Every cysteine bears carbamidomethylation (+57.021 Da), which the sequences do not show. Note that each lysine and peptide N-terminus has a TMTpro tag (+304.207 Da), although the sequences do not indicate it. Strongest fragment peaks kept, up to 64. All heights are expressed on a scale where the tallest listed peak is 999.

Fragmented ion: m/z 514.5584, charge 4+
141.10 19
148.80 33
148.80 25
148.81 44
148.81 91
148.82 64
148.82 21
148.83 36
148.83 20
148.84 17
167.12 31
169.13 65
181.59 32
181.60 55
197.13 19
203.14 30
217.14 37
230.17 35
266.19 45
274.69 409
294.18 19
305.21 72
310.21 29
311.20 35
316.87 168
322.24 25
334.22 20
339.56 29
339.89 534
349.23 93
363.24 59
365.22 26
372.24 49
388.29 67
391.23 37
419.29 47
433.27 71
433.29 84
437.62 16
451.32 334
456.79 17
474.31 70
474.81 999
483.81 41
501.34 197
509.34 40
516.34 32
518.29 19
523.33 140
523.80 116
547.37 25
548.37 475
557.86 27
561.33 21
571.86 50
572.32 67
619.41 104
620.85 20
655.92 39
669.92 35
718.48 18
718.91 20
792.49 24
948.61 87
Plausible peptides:
* QKT(+79.97)PPPVAPK, very high, 99%
Elemental formula: C73[13C]21H159N16[15N]6O25P
Calculated mass: 2054.2111 Da
Mass error: -3.2 ppm
Explained intensity: 59%
Cleavages seen: 9 of 9
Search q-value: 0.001
Organism: Mus musculus
Neutral mass: 2054.204 Da
Peak annotations: 451.32 is y1 | 548.37 is y2 | 274.69 is y2(2+) | 619.41 is y3 | 310.21 is y3(2+) | 718.48 is y4 | 456.79 is y6(2+) | 433.27 is b1 | 433.29 is b2(2+) | 523.80 is b3(2+) | 572.32 is b4(2+) | 620.85 is b5(2+) | 718.91 is b7(2+) | 948.61 is b3-H3PO4 | 474.81 is b3-H3PO4(2+) | 523.33 is b4-H3PO4(2+) | 571.86 is b5-H3PO4(2+) | 669.92 is b7-H3PO4(2+) | 169.13 is int(PV-CO) | 197.13 is int(PV) | 294.18 is int(PPV) | 365.22 is int(PPVA) | 391.23 is int(PPPV) | 305.21 is whole tag

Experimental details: Source organism: Mus musculus. Urea lysis, reduction/alkylation, Lys-C/trypsin digestion, TMT16plex (heart, kidney) or TMT11plex (liver) labelling with pooled reference channel, Fe-NTA phosphopeptide enrichment; nanoLC on Orbitrap Eclipse/Lumos, SPS-MS3, FAIMS. Experimental condition: strain: Collaborative Cross strains (mixed in multiplex); material: heart; treatment: fasted 6 hours; extract: Fe-NTA phosphopeptide enrichment; multiplexed samples: male and female mice of 58 Collaborative Cross strains plus pooled reference. Proteolysis was carried out with trypsin. The data were collected using HCD fragmentation.